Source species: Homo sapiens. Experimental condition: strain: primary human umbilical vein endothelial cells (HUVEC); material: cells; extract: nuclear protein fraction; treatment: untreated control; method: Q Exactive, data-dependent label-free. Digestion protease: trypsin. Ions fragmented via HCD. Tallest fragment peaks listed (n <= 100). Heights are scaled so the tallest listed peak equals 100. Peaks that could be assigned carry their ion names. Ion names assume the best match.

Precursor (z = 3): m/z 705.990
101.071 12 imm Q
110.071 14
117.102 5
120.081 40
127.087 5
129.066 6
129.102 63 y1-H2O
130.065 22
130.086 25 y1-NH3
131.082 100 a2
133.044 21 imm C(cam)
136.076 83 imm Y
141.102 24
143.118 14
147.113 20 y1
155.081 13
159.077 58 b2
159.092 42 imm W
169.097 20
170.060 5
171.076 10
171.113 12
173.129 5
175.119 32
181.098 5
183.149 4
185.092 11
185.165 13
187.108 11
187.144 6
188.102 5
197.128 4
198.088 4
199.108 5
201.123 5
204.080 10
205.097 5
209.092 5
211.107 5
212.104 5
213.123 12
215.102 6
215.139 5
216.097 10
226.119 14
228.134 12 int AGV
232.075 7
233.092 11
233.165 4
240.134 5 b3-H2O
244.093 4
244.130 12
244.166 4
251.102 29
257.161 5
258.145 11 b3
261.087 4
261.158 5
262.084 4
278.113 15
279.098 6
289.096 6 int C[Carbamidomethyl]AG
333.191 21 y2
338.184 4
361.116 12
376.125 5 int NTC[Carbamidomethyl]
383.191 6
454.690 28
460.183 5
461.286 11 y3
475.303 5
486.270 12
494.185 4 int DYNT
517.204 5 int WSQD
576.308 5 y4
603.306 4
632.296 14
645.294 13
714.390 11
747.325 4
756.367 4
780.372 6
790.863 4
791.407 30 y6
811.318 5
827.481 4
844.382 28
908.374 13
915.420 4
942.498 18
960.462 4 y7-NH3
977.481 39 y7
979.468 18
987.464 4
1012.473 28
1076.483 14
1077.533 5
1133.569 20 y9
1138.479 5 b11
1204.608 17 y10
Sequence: SAVDYNTC[Carbamidomethyl]AGVWSQDKWK selected as M+1
Est. probability: 0.50
Other contenders: SAVDYN[Deamidated]TC[Carbamidomethyl]AGVWSQDKWK, probability 0.40
The 1 Da shift has two readings: isotope or deamidation.
Organism: Homo sapiens